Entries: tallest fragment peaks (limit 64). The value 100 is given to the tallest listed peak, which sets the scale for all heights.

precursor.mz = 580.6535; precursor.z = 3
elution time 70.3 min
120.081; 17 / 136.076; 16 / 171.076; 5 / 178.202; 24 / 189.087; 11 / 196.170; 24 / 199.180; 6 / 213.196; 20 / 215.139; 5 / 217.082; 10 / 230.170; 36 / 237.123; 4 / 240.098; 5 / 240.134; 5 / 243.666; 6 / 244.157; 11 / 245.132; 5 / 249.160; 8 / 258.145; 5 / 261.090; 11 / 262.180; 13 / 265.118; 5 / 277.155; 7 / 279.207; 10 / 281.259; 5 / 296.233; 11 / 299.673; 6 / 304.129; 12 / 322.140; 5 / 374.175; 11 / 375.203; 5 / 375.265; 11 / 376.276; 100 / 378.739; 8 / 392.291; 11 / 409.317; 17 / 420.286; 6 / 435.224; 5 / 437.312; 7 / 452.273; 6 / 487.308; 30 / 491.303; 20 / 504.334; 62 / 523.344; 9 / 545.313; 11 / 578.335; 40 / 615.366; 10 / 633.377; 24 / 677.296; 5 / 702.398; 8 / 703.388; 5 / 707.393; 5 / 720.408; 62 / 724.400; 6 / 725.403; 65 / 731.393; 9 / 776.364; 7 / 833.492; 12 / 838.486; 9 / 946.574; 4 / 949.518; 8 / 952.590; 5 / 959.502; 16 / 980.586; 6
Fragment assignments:
* 376.276 = y1+ +K(+229.16)
* 504.334 = y2+ +Q
* 633.377 = y3+ +E
* 720.408 = y4+ +S
* 833.492 = y5+ +L
* 946.574 = y6+ +L
* 258.145 = b3+ +VGT
* 487.308 = y2-NH3+
* 244.157 = y2-NH3++
* 615.366 = y3-H2O+
* 702.398 = y4-H2O+
* 703.388 = y4-NH3+
* 240.134 = b3-H2O+
* 776.364 = b7-H2O+
* 304.129 = int GTY-H2O
* 322.140 = int GTY
* 374.175 = int LME
* 435.224 = int GTYL
* 136.076 = immonium Y
* 230.170 = intact tag
Interpretation: VGTYLMELLSEQK(+229.16)
Conf.: 99%
PTMs: a TMT 6/10/11-plex tag on K13
Formula: C75[13C]4H131N16[15N]O24S
Calculated monoisotopic mass: 1738.9378 Da
Error: +0.5 ppm
Bonds covered: 7 of 12
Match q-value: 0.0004
Source protein: Ethanolamine-phosphate phospho-lyase (Etnppl, Q8BWU8)
Observed mass: 1738.939 Da
Residues whose order the peaks leave open: V1-T3, Y4-E7

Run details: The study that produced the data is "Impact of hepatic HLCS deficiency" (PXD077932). The biological source of the sample is Mus musculus. Experimental condition: run type: fraction series; material: liver; genotype: Hlcs floxed; time: 24 h fasted; tmt mix: eGFP-injected control and iCre-injected Hlcs liver knockout; fraction: 7. Peptides were produced with trypsin as the protease. MS/MS on Orbitrap Fusion Lumos, fragmentation by HCD.